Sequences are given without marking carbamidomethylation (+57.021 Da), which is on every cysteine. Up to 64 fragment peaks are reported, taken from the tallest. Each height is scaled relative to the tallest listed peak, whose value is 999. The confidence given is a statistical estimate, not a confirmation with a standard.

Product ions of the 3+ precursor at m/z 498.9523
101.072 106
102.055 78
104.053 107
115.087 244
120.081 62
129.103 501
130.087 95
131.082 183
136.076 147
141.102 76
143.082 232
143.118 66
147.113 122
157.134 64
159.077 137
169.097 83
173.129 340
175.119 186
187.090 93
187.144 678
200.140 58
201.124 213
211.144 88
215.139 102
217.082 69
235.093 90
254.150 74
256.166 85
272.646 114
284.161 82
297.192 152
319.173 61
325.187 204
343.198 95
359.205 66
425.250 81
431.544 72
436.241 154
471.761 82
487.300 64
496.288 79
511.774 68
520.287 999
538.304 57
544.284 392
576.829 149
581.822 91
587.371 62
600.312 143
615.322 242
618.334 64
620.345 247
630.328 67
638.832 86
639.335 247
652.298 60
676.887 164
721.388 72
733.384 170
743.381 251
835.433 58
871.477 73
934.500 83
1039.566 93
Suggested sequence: AALSLPAKQAPQGSR, 0.99
Molecular formula: C64H111N21O20
Calculated monoisotopic mass: 1493.8314 Da
Error: +2.4 ppm
Bonds covered: 11 of 14
Taxon: Homo sapiens
Labelled peaks: {"101.072": "imm Q", "115.087": "a2", "141.102": "int(PA-CO)", "143.082": "b2", "169.097": "int(PA)", "173.129": "int(LS-CO)", "175.119": "y1", "200.140": "int(AK)", "201.124": "int(LS)", "211.144": "int(LP)", "256.166": "b3", "272.646": "y5^2", "297.192": "int(PAK)", "319.173": "y3", "325.187": "b4-H2O", "343.198": "b4", "425.250": "int(PAKQ)", "436.241": "y8^2", "471.761": "y9^2", "496.288": "int(PAKQA)", "511.774": "y10-NH3^2", "520.287": "y10^2", "544.284": "y5", "576.829": "y11^2", "615.322": "y6", "620.345": "y12^2", "676.887": "y13^2", "743.381": "y7", "871.477": "y8", "1039.566": "y10"}

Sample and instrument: The sample analysed here came from Homo sapiens. The sample: strain: K562; material: nuclear fraction; extract: total protein; method: nanoLC-MS/MS Q Exactive Plus, data-dependent. Peptides were generated by digestion with trypsin. Fragmentation mode: HCD.